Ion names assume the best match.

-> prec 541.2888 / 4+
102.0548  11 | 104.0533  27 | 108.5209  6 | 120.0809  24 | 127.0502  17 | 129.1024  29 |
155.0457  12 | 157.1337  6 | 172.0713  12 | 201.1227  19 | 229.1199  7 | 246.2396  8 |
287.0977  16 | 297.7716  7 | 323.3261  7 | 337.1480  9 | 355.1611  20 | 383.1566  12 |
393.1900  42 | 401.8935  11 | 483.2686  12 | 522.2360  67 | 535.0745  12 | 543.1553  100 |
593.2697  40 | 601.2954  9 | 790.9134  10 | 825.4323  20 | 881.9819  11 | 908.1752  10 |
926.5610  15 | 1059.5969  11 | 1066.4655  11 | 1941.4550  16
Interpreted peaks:
- 393.19: y(3) +MSR
- 522.24: y(4) +E
- 593.27: y(5) +A
- 825.43: y(15)^2
- 881.98: y(16)^2 +I
- 172.07: b(2) +GN
- 287.10: b(3) +D
- 155.05: b(2)-NH3
- 383.16: b(4)-NH3
- 201.12: internal-DI-CO
- 229.12: internal-DI
- 102.05: Imm-E
- 104.05: Imm-M
Call: GNDIIAAAKRMALLMAEMSR
Confidence: 90%
Monoisotopic mass: 2161.1170 Da
Mass error: +4.2 ppm
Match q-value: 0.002
From protein: Vinculin (Vcl, Q64727)
Protein's organism: Mus musculus
Neutral mass: 2161.126 Da
Order not fixed by the main ion series: G1-N2, A6-M15, M18-R20

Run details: The sample was taken from Mus musculus. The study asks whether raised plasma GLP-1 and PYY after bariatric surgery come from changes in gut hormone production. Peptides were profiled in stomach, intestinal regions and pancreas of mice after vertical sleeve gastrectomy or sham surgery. Sample details: extract: 80% acetonitrile supernatant, HLB solid phase extraction, reduced and alkylated peptides. Keep in mind that nobody digested this sample with a protease before measuring it. Mass spectrometer used: Q Exactive.